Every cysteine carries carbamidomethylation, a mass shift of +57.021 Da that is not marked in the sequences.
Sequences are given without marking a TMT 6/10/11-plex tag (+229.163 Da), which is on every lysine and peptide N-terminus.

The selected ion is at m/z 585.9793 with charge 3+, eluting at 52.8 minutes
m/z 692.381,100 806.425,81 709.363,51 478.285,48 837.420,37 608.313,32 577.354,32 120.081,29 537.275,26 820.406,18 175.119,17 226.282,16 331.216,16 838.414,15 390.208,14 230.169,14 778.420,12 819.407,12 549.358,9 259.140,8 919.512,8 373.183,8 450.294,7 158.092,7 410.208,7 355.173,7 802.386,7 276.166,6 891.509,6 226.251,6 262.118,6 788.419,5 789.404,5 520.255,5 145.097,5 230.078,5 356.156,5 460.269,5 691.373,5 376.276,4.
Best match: TFVDNIQTAFNTR [99%]
Mods: only the fixed ones
Precursor error: +0.4 ppm
Cleavages seen: 12 of 12
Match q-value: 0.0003
Neutral mass: 1754.916 Da
Residues whose order the peaks leave open: none
Peak identities:
b4: 692.381
b5: 806.425
y6: 709.363
b2: 478.285
y7: 837.420
y5: 608.313
b3: 577.354
imm. F: 120.081
y4: 537.275
y1: 175.119
b1: 331.216
y3: 390.208
whole tag: 230.169
y7-H2O: 819.407
a3: 549.358
y2-NH3: 259.140
b6: 919.512
y3-NH3: 373.183
a2: 450.294
y1-NH3: 158.092
y7-H2O^2: 410.208
y2: 276.166
a6: 891.509
internal FN: 262.118
b5-H2O: 788.419
b5-NH3: 789.404
y4-NH3: 520.255
internal DN: 230.078
b2-H2O: 460.269

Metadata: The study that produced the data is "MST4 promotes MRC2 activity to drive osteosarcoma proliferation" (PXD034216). The biological material was derived from Homo sapiens. Recorded for this sample: strain: SaOS-2; material: osteosarcoma cells; tmt mix: MST4 overexpression and empty vector control, three replicates each. For digestion, trypsin was used. MS2 spectra: HCD, acquired on Orbitrap Fusion.